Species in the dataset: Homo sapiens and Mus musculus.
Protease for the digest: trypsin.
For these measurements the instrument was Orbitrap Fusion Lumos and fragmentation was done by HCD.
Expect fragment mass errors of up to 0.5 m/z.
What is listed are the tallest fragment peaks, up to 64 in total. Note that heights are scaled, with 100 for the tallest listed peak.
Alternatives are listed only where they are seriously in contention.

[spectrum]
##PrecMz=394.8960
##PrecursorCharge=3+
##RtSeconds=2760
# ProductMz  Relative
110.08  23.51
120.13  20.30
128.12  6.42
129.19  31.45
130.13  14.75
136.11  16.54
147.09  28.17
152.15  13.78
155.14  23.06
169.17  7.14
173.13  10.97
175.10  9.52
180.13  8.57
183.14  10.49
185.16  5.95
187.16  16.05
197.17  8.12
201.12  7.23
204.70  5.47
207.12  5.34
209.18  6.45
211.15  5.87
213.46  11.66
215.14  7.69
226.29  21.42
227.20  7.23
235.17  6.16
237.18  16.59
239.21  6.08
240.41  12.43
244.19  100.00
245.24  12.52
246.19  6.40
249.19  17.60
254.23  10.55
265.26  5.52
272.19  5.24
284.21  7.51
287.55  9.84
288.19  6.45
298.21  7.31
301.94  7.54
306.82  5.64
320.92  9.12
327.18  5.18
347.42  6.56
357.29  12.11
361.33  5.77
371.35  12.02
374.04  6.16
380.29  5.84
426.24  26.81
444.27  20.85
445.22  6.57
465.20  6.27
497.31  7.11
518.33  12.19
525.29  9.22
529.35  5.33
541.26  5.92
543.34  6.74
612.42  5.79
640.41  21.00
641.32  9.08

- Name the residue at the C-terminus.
  Lysine, written K.

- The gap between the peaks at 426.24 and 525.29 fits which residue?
  The gap comes to 99.05. The residue that fits is valine (V), residue mass 99.07.

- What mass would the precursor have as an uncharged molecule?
  It is 1181.666 Da, since (m/z − 1.00728) × 3 gives that value.

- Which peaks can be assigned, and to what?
  147.09	y1 +K
244.19	y2 +P
357.29	y3 +L
444.27	y4 +S
543.34	y5 +V
272.19	y5++
529.35	y10++
254.23	b2 +[Delta:H(2)C(2)]-VK
426.24	b4 +GD
525.29	b5 +V
129.19	y1-H2O
237.18	b2-NH3
320.92	b6++ or y6-H2O++
640.41	b6 or y6-H2O
445.22	y4 M+1

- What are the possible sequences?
  1. [Delta:H(2)C(2)]-VKGDVDVSLPK: fairly confident

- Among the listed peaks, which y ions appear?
  y1, y2, y3, y4, y5 and y10.

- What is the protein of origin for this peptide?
  Neuroblast differentiation-associated protein AHNAK (AHNAK, Q09666, Homo sapiens), residues 2131 to 2141; the same sequence is also encoded elsewhere (other genes: 1).

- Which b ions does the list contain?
  b2, b4 and b5.

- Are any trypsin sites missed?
  The number of missed sites is 1: after K2.